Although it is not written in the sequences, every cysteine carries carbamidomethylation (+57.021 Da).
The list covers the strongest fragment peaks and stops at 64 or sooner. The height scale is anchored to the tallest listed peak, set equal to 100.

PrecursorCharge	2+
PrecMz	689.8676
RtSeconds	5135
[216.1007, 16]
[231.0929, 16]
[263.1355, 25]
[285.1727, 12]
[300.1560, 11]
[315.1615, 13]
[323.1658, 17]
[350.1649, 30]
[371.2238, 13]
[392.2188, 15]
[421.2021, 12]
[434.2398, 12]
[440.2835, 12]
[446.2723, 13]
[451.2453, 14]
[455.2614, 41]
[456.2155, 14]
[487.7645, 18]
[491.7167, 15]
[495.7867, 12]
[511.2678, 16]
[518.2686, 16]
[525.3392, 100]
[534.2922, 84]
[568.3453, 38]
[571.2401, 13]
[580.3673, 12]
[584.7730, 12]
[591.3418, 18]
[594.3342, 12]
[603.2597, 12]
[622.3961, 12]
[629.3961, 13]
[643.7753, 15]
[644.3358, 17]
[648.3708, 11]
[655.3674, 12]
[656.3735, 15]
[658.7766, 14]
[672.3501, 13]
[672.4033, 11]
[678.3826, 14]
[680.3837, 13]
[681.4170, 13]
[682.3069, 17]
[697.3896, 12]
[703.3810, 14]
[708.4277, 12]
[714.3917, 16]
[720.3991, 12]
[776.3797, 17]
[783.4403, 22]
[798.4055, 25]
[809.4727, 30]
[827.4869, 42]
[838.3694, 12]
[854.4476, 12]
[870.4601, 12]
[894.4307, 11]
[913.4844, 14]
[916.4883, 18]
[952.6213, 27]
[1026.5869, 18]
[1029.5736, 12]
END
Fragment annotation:
263.1355: y2
350.1649: y3
455.2614: b4
568.3453: b5
655.3674: b6
783.4403: b7
913.4844: b8-NH3
1029.5736: b9
ID: NVQLLSQFVSPF - very high, 99%
Modified residues: none
Elemental formula: C65H99N15O18
Theoretical neutral mass: 1377.7293 Da
Error: -6.2 ppm
Backbone bonds with an ion: 6 of 11
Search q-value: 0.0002
From protein: Small ribosomal subunit protein bS18m (MRPS18C, Q9Y3D5)
Organism: Homo sapiens
Precursor neutral mass: 1377.721 Da
Specificity: one end was not made by the enzyme

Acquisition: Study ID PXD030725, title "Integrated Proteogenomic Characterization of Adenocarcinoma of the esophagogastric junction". The origin of the sample is Homo sapiens. The sample: material: esophagogastric junction tissue. Enzyme: trypsin. The mass spectrometer used for acquisition was autoflex.